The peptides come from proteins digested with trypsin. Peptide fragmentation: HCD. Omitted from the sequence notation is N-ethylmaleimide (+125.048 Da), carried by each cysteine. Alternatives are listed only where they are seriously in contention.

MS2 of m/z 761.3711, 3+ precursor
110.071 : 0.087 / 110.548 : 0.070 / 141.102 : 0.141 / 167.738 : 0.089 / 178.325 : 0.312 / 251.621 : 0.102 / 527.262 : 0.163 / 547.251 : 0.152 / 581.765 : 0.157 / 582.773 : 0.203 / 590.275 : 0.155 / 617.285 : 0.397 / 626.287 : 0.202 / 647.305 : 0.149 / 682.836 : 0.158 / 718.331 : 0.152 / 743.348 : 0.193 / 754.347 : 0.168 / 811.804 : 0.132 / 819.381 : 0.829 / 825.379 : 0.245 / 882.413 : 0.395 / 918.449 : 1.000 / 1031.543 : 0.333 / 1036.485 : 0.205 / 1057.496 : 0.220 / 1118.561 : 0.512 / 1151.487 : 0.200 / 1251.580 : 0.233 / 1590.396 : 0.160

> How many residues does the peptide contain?
22 residues long.

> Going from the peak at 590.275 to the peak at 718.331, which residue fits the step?
The gap comes to 128.056. The residue that fits is glutamine (Q), residue mass 128.059.

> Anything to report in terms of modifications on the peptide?
None.

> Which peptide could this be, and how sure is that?
1) APPTHSYAGPGQSLVTQQGEEK [99%]

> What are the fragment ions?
{"imm H": 110.07, "a2": 141.10, "b12^2+": 582.77, "y5": 590.28, "b13-18^2+": 617.29, "b13^2+": 626.29, "b14^2+": 682.84, "y6": 718.33, "b7": 754.35, "y7": 819.38, "b8": 825.38, "b9": 882.41, "y8": 918.45, "y9": 1031.54, "b11": 1036.49, "y20^2+": 1057.50, "y10": 1118.56, "b13": 1251.58}

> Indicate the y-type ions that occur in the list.
y5, y6, y7, y8, y9, y10 and y20.

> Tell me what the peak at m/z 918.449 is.
Ion y8 is the peak at m/z 918.449: the last 8 residues (VTQQGEEK), charge 1+.

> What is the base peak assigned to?
m/z 918.449 is identified as y8, representing the last 8 residues (VTQQGEEK), charge 1+.